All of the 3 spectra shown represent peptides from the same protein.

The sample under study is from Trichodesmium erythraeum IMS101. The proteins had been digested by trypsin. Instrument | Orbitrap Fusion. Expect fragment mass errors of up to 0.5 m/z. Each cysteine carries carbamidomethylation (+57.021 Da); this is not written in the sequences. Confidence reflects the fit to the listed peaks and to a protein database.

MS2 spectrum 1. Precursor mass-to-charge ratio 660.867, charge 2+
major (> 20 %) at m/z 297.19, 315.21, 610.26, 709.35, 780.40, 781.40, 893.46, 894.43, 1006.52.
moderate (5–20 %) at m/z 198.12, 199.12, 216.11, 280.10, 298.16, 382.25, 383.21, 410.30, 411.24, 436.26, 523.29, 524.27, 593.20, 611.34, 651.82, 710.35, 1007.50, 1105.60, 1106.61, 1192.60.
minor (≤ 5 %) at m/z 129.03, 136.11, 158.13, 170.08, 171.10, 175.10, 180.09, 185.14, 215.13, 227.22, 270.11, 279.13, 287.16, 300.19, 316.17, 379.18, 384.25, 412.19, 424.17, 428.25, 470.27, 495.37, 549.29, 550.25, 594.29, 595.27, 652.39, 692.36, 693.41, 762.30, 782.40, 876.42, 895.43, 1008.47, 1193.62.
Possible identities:
* QSVILAVSSGFGR	99%
Marked peaks: 158.13 y(1)-NH3; 175.10 y(1); 198.12 b(2)-H2O; 215.13 y(2)-NH3; 216.11 b(2); 287.16 a(3); 297.19 b(3)-H2O; 315.21 b(3); 379.18 y(3); 410.30 b(4)-H2O; 411.24 b(4)-NH3; 412.19 b(4)-NH3 isotope; 428.25 b(4); 436.26 y(4); 523.29 y(5) or b(5)-H2O; 593.20 y(6)-NH3; 610.26 y(6); 611.34 y(6) isotope; 651.82 parent-H2O++; 692.36 y(7)-NH3; 709.35 y(7); 710.35 y(7) isotope; 762.30 y(8)-H2O; 780.40 y(8); 781.40 y(8) isotope; 876.42 y(9)-NH3; 893.46 y(9); 894.43 y(9) isotope; 1006.52 y(10); 1007.50 y(10) isotope; 1105.60 y(11); 1106.61 y(11) isotope; 1192.60 y(12); 1193.62 y(12) isotope

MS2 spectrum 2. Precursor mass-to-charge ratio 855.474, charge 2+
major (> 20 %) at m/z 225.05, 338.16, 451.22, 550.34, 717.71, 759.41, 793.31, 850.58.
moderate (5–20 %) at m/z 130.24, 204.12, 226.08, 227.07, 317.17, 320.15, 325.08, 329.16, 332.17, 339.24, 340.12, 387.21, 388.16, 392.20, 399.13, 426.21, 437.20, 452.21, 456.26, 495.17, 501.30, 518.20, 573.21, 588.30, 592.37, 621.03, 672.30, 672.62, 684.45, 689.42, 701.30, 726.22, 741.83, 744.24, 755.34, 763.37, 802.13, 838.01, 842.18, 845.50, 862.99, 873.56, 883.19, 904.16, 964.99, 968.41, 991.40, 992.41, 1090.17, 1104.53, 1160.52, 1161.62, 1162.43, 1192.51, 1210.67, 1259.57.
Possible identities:
* SHILVSEDQLSLAIGK	99%
Marked peaks: 204.12 y(2); 225.05 b(2); 317.17 y(3); 320.15 b(3)-H2O; 338.16 b(3); 388.16 y(4); 451.22 b(4); 452.21 b(4) isotope; 501.30 y(5); 550.34 b(5); 588.30 y(6); 701.30 y(7); 991.40 b(9)-H2O; 1104.53 b(10)-H2O; 1160.52 y(11); 1161.62 y(11) isotope; 1192.51 b(11)-NH3; 1259.57 y(12)

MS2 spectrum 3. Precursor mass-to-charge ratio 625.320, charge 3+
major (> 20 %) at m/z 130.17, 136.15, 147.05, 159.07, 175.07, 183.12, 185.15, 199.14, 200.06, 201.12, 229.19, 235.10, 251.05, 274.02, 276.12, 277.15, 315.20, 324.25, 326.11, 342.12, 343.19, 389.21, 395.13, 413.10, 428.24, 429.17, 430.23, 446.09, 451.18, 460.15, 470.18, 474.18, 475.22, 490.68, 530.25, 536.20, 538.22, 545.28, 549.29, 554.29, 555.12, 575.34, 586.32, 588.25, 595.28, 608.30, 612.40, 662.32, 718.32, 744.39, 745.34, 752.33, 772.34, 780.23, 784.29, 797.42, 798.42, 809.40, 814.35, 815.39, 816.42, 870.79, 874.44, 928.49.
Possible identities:
* WSPDPSIYIANSLSPAR	99%
Marked peaks: 136.15 Imm-Y; 159.07 Imm-W; 175.07 y(1); 229.19 y(2)-NH3; 274.02 b(2); 343.19 y(3); 430.23 y(4); 530.25 b(9)++; 612.40 y(6)-H2O; 744.39 y(7); 752.33 y(14)++; 815.39 y(8); 816.42 y(8) isotope; 928.49 y(9)

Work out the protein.
Transcription termination/antitermination protein NusA (nusA, Q10XM1).

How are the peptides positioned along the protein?
QSVILAVSSGFGR (166-178), WSPDPSIYIANSLSPAR (307-323), SHILVSEDQLSLAIGK (337-352).

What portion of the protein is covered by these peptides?
Covered residues: 46/426 (11%).